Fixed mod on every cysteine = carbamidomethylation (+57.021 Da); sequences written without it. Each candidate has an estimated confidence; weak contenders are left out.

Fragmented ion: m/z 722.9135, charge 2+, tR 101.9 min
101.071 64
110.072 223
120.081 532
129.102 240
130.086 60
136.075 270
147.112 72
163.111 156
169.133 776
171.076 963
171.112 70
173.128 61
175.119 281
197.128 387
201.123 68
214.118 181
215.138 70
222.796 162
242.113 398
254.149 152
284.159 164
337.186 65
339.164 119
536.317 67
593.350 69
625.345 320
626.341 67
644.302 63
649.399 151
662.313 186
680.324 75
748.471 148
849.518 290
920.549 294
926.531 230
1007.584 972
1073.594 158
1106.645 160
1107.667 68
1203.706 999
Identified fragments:
y_1+: 175.119
y_4+: 536.317
y_5+: 649.399
y_6+: 748.471
y_7+: 849.518
y_8+: 920.549
y_9+: 1007.584
y_10+: 1106.645
y_11+: 1203.706
b_2+: 171.076
b_3+: 242.113
b_4+: 339.164
y_11-H2O++: 593.350
a_3+: 214.118
internal PV-CO: 169.133
internal TV-CO: 173.128
internal PV: 197.128
internal TV: 201.123
internal LT: 215.138
internal PVS: 284.159
F immonium: 120.081
Interpretation: (ac)-GAAPVSATVLTFLR (confidence 0.99)
Monoisotopic mass: 1443.8086 Da | Mass error: +2.7 ppm | Bonds covered: 10 of 13 | From protein: Long-chain-fatty-acid--CoA ligase 1 (ACSL1, P33121) | Protein positions: 434-447

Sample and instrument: The sample was obtained from Homo sapiens. Experimental condition: material: liver tissue; method: LC-MS/MS, Q Exactive HF. The technique used to fragment the peptides was HCD.